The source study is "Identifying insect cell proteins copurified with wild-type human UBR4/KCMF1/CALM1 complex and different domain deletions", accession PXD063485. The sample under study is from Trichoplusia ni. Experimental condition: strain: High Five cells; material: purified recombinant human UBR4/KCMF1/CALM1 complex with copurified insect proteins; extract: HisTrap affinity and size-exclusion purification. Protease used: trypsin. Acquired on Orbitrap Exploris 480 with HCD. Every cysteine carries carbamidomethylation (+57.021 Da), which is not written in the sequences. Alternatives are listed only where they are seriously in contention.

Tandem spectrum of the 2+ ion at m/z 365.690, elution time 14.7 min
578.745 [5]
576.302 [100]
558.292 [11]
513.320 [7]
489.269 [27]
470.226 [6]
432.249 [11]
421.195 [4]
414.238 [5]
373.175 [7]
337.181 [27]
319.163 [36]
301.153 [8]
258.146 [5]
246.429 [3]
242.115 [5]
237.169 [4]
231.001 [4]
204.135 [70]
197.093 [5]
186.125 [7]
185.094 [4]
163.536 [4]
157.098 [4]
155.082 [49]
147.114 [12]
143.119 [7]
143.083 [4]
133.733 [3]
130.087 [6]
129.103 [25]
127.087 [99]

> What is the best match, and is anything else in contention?
- GPSGLDGK: confident

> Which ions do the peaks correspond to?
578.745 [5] unassigned
576.302 [100] y6+
558.292 [11] y6-H2O+
513.320 [7] unassigned
489.269 [27] y5+
470.226 [6] internal PSGLD
432.249 [11] y4+
421.195 [4] unassigned
414.238 [5] y4-H2O+
373.175 [7] internal SGLD
337.181 [27] y7++
319.163 [36] y3+
301.153 [8] y3-H2O+
258.146 [5] internal SGL
246.429 [3] unassigned
242.115 [5] b3+
237.169 [4] unassigned
231.001 [4] unassigned
204.135 [70] y2+
197.093 [5] unassigned
186.125 [7] y2-H2O+
185.094 [4] internal PS
163.536 [4] unassigned
157.098 [4] internal PS-CO
155.082 [49] b2+
147.114 [12] y1+
143.119 [7] unassigned
143.083 [4] unassigned
133.733 [3] unassigned
130.087 [6] y1-NH3+
129.103 [25] y1-H2O+
127.087 [99] a2+

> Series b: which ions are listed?
b2 and b3.

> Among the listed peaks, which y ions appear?
y1, y2, y3, y4, y5, y6 and y7.

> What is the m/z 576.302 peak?
m/z: 576.302 | Ion: y6+ | Description: the last 6 residues (SGLDGK), charge 1+

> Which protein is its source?
Eukaryotic translation initiation factor 3 subunit L (LOC113496841, A0A7E5VUJ5), residues 486 to 493.